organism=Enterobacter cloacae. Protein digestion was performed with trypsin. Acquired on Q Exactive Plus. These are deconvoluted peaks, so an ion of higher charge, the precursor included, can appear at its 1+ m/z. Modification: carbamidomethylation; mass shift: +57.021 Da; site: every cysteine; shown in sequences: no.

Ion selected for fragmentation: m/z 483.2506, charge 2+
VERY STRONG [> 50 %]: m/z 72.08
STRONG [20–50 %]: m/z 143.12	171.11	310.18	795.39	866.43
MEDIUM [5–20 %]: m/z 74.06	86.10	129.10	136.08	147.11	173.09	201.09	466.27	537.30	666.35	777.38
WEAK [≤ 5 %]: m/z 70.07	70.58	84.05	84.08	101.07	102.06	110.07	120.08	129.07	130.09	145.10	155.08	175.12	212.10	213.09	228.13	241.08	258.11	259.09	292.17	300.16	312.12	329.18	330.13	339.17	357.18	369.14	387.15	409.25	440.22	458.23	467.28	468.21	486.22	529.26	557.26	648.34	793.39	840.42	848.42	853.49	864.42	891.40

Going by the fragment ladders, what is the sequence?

Charge 2+ and m/z 483.2506 put the neutral mass of the precursor at 964.487 Da.

Here is the y series, read from the C-terminus and starting from water plus a proton (19.018):
y1 147.11: +128.09 = K
y2 310.18: +163.07 = Y
y3 409.25: +99.07 = V
y4 466.27: +57.02 = G
y5 537.30: +71.03 = A
y6 666.35: +129.05 = E
y7 795.39: +129.04 = E
y8 866.43: +71.04 = A
Interval from the last y ion to the full peptide (MH+): 99.06 = V

b ions in order from the N-terminus, measured from a proton (1.007):
b2 171.11: +170.10 = possibly A + V, or G + L/I
b3 300.16: +129.05 = E
b? 557.26: +257.10 = possibly A + W, or C(+57.02) + P, or E + Q
Gap between the last b ion and the whole peptide (MH+, less water): 390.22 = a gap, not read here

The peptide matched here is VAEEAGVYK; its mass is calculated as 964.487 Da.

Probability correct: 99%
Annotation: immonium V (72.08) | a2 (143.12) | y8 (866.43) | y7 (795.39) | b2 (171.11) | y2 (310.18) | y5 (537.30) | y6 (666.35) | y1-18 (129.10) | y4 (466.27) | y7-18 (777.38) | internal AE-28 (173.09) | y1 (147.11) | internal AE (201.09) | immonium Y (136.08) | immonium E (102.06) | immonium K-17 (84.08) | b6 (557.26) | immonium E-18 (84.05) | y3 (409.25) | y1-17 (130.09) | internal AEE (330.13) | internal EEAG (387.15) | b3 (300.16) | y2-18 (292.17) | internal AEE-18 (312.12) | internal EE (259.09) | internal AG-28 (101.07) | internal AGV (228.13) | internal EAGV (357.18) | internal EAG (258.11) | y8-18 (848.42) | internal EE-18 (241.08) | a6 (529.26) | y6-18 (648.34) | internal AG (129.07)